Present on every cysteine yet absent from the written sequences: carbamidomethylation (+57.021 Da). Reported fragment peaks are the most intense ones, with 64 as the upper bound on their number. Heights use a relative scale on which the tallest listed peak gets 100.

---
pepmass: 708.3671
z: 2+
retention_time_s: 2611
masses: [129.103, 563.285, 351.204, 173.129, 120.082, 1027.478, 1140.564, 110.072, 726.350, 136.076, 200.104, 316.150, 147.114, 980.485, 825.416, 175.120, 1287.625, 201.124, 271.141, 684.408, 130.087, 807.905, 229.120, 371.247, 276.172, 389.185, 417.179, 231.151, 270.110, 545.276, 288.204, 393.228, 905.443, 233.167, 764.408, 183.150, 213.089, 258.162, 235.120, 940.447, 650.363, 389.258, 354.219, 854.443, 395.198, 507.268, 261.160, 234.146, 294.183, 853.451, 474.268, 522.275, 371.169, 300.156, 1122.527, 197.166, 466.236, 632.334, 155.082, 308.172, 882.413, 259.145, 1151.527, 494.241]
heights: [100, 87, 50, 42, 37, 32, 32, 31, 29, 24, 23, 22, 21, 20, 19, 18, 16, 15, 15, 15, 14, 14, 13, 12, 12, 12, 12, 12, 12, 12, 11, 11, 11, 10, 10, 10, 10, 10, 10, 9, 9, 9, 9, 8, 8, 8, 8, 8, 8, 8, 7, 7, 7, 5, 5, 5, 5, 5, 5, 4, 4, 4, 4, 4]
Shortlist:
- KFLSDVYPDGFK (confidence 99%)
Molecular formula: C68H98N14O19
Mass error: +4.5 ppm
Backbone bonds with an ion: 11 of 11
Protein: Propionyl-CoA carboxylase alpha chain, mitochondrial (PCCA, P05165)
Protein positions: 502-513
Stretches of unproven order: none
Fragment matches: y_1 147.11, y_2 294.18, y_3 351.20, y_4 466.24, y_5 563.29, y_6 726.35, y_7 825.42, y_8 940.45, y_9 1027.48, y_10 1140.56, y_11 1287.63, b_2 276.17, b_3 389.26, b_7 853.45, y_1-H2O 129.10, y_1-NH3 130.09, y_5-H2O 545.28, b_2-H2O 258.16, b_2-NH3 259.15, b_3-H2O 371.25, internal LS-CO 173.13, internal LS 201.12, internal PD 213.09, internal FL-CO 233.17, internal FL 261.16, internal PDG 270.11, internal LSD 316.15, internal PDGF 417.18, immonium F 120.08, immonium Y 136.08

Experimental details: Species: Homo sapiens. The technique used to fragment the peptides was HCD.